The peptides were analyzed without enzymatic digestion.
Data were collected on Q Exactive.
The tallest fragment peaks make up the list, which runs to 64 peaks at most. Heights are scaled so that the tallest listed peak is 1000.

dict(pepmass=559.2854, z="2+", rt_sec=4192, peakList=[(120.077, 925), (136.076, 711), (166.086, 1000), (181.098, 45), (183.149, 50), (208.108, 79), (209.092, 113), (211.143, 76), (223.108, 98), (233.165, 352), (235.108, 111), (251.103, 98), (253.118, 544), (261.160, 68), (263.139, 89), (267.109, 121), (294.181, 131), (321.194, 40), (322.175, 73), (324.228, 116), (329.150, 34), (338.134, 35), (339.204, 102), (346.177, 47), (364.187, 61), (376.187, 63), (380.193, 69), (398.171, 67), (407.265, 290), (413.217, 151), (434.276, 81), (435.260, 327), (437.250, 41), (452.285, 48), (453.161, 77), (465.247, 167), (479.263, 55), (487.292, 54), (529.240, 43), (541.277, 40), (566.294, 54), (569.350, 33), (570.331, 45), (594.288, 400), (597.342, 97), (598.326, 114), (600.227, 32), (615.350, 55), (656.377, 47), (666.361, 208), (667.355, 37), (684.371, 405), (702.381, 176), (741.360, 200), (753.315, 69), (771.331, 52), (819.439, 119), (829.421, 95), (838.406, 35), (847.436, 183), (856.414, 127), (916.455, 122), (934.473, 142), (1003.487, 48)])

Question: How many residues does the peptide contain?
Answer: The peptide has 9 residues.

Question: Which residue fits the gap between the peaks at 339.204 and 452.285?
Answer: The peaks are 113.081 apart, matching leucine or isoleucine (L/I) with residue mass 113.084.

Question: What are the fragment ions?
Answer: y1 +F (166.086), y2 +S (253.118), b3 +QPI (339.204), b4 +L (452.285), b5 +Y (615.350), b6 +S (702.381), y2-H2O (235.108), y3-H2O (398.171), b2-H2O (208.108), b2-NH3 (209.092), b3-H2O (321.194), b3-NH3 (322.175), b4-H2O (434.276), b4-NH3 (435.260), b5-H2O (597.342), b5-NH3 (598.326), b6-H2O (684.371), b7-H2O (847.436), b8-H2O (934.473), internal-PI-CO (183.149), internal-PI (211.143), internal-YS-CO (223.108), internal-YS (251.103), internal-PIL (324.228), internal-SYS (338.134), internal-LYS-H2O (346.177), internal-LYS (364.187), internal-PILY (487.292), Y immonium (136.076)

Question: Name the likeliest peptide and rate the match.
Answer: QPILYSYSF [firm, 99%]
Likely interfering peptide: LFDVLHEPF, charge 2, m/z 558.79; its peaks: b2 (261.160), y2 (263.139), b3 (376.187), y4 (529.240), y7 (856.414), y8 (1003.487)